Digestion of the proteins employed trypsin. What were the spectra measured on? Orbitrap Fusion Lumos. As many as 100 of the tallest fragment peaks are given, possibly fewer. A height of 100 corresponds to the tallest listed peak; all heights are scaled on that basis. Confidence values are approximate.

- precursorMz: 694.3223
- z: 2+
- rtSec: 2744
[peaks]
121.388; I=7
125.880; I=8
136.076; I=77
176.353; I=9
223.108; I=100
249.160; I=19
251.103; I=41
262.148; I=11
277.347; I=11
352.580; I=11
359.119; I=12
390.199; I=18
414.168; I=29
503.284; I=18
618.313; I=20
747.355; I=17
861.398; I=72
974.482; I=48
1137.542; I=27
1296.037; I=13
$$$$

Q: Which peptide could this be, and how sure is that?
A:
1. SYYLNEDINEK: 99%

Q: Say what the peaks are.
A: 136.08 [imm(Y)]; 223.11 [a2]; 251.10 [b2]; 359.12 [internal NED]; 390.20 [y3]; 414.17 [b3]; 503.28 [y4]; 618.31 [y5]; 747.36 [y6]; 861.40 [y7]; 974.48 [y8]; 1137.54 [y9]